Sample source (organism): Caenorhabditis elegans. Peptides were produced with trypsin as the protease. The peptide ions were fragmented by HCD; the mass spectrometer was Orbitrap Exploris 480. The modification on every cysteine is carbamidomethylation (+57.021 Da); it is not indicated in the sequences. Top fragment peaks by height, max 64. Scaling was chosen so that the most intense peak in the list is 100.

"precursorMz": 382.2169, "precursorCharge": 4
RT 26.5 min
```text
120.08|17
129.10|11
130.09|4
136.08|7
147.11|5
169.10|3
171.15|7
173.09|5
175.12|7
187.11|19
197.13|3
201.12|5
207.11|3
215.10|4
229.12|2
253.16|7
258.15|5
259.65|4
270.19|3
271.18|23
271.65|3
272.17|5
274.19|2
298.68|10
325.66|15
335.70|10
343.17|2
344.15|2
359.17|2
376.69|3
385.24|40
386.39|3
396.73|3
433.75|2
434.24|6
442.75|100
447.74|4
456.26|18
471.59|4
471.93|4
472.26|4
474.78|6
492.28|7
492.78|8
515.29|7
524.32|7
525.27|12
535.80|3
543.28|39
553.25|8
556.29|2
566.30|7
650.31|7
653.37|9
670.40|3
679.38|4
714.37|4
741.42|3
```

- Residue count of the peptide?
  13 residues.

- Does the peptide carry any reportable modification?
  The answer is no.

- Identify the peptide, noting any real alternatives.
  IRADSVDVEIRPR (confidence 99%)

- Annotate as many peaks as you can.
  169.10: SV-H2O internal
175.12: y1
187.11: SV internal
201.12: VE-CO internal
229.12: VE internal
253.16: b2-NH3
271.18: y4²⁺
272.17: y2
335.70: y5²⁺
343.17: RAD internal
385.24: y6²⁺
433.75: y7-H2O²⁺
434.24: y7-NH3²⁺
442.75: y7²⁺
456.26: b4
471.59: y12³⁺
471.93: y12³⁺+i
492.28: y8²⁺
492.78: y8²⁺+i
515.29: a5
524.32: y4-NH3
525.27: b5-H2O
535.80: y9²⁺
543.28: b5
653.37: y5-NH3
670.40: y5

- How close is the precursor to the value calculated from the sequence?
  Calculated m/z: 382.2166; error: +0.8 ppm.

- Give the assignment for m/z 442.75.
  The peak at m/z 442.75 is assigned to y7²⁺, which represents the last 7 residues (DVEIRPR), charge 2+.